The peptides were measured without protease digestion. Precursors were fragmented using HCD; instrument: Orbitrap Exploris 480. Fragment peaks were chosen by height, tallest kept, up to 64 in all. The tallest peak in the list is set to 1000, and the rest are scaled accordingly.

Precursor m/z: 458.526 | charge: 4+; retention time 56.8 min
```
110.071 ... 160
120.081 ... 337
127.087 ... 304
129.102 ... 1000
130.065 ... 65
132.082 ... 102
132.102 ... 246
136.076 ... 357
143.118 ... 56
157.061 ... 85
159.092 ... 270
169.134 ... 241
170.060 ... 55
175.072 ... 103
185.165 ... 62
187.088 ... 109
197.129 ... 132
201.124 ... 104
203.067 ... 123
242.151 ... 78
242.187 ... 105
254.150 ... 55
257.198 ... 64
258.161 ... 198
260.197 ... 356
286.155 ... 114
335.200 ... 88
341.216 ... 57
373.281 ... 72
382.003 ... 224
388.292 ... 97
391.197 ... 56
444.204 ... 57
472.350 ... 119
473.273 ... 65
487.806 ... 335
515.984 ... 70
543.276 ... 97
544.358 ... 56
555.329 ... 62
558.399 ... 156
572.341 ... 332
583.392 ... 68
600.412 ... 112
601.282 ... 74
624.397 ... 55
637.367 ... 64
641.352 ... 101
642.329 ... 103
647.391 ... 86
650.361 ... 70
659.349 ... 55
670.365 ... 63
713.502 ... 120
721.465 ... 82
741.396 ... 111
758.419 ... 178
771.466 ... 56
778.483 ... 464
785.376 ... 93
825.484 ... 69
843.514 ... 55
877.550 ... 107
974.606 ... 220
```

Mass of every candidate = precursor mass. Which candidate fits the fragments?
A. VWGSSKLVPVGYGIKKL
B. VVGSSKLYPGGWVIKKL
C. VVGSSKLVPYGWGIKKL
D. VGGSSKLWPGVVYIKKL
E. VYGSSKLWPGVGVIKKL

Option A.

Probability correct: 99%
Fragment matches: y1 132.102 | y2 260.197 | y3 388.292 | y5 558.399 | y6 721.465 | y7 778.483 | y8 877.550 | y9 974.606 | y9^2+ 487.806 | y15^3+ 515.984 | b2 286.155 | b7 758.419 | y2-H2O 242.187 | b7-NH3 741.396 | a2 258.161 | PVG internal 254.150 | GYGI internal 391.197 | immonium Y 136.076 | immonium W 159.092